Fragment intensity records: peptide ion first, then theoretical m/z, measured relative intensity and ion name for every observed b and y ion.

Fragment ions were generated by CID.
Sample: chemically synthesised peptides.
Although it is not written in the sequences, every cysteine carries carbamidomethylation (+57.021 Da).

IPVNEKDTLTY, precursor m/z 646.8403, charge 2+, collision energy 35
m=182.081 h=23 y1
m=211.144 h=60 b2
m=283.129 h=425 y2
m=310.213 h=91 b3
m=341.200 h=18 b6++
m=370.695 h=2 y6++
m=396.213 h=24 y3
m=398.714 h=6 b7++
m=424.255 h=39 b4
m=435.216 h=29 y7++
m=449.237 h=52 b8++
m=492.238 h=90 y8++
m=497.261 h=87 y4
m=505.779 h=60 b9++
m=541.772 h=41 y9++
m=553.298 h=112 b5
m=590.298 h=999 y10++
m=612.288 h=12 y5
m=681.393 h=43 b6
m=740.383 h=105 y6
m=796.420 h=88 b7
m=869.425 h=89 y7
m=897.468 h=202 b8
m=983.468 h=334 y8
m=1010.552 h=415 b9
m=1082.536 h=238 y9
m=1111.599 h=97 b10
m=1179.589 h=83 y10

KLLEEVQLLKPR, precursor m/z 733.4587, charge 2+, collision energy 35
m=242.186 h=86 b2
m=272.172 h=528 y2
m=355.270 h=171 b3
m=356.716 h=8 b6++
m=400.267 h=984 y3
m=427.285 h=27 y7++
m=484.313 h=109 b4
m=491.806 h=88 y8++
m=513.351 h=577 y4
m=533.829 h=71 b9++
m=556.327 h=71 y9++
m=597.876 h=181 b10++
m=612.869 h=834 y10++
m=613.356 h=834 b5
m=626.435 h=450 y5
m=646.403 h=64 b11++
m=669.411 h=679 y11++
m=712.424 h=522 b6
m=754.493 h=768 y6
m=840.483 h=158 b7
m=853.562 h=709 y7
m=953.567 h=357 b8
m=982.604 h=750 y8
m=1066.651 h=999 b9
m=1111.647 h=550 y9
m=1194.746 h=482 b10
m=1224.731 h=495 y10
m=1291.798 h=123 b11
m=1337.815 h=168 y11

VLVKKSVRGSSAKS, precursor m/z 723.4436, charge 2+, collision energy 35
m=234.145 h=17 y2
m=312.228 h=31 b3
m=440.323 h=52 b4
m=479.246 h=24 y5
m=503.786 h=20 y10++
m=527.840 h=40 b10++
m=536.267 h=70 y6
m=567.833 h=291 y11++
m=571.356 h=21 b11++
m=606.875 h=135 b12++
m=617.367 h=161 y12++
m=655.450 h=64 b6
m=670.922 h=999 b13++
m=673.909 h=133 y13++
m=692.369 h=180 y7
m=754.519 h=28 b7
m=791.437 h=55 y8
m=878.469 h=462 y9
m=910.620 h=99 b8
m=967.641 h=27 b9
m=1006.564 h=337 y10
m=1054.673 h=18 b10
m=1134.659 h=28 y11
m=1212.742 h=95 b12